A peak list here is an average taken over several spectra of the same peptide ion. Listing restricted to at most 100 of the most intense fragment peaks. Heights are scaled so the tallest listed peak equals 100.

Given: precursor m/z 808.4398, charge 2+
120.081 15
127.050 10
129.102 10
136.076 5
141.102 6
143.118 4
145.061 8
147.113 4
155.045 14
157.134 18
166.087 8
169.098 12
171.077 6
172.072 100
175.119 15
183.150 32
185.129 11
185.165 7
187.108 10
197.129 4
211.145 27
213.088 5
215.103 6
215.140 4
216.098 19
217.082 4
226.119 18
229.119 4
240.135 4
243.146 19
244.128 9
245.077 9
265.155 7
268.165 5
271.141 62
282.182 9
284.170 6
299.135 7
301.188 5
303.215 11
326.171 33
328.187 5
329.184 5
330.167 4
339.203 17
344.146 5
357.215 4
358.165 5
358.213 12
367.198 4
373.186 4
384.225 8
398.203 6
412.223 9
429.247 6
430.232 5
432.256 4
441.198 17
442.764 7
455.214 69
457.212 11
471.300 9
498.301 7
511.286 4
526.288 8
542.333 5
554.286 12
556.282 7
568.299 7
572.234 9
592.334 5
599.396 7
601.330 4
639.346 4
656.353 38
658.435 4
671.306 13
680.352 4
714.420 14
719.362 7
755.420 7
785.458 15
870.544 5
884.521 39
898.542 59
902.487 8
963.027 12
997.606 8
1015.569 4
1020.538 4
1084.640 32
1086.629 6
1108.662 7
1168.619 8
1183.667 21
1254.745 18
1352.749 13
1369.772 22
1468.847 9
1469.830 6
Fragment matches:
m/z 175.119: y_1
m/z 303.215: y_2
m/z 432.256: y_3
m/z 442.764: y_7++
m/z 884.521: y_7
m/z 997.606: y_8
m/z 1084.640: y_9
m/z 1254.745: y_11
m/z 1352.749: y_12-NH3
m/z 1369.772: y_12
m/z 1468.847: y_13
m/z 1469.830: y_13 M+1
Top hit: M[Oxidation]VDGISLPELLEKR
Posterior probability: 90%
Molecular formula: C70H122N18O23S
Matched intensity: 15%
Protein: Valine--tRNA ligase (valS, P07118)
Residues: 568-581
Order not fixed by the main ion series: G4-I5, P8-L11

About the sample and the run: The sample derives from Escherichia coli. Ions fragmented via HCD.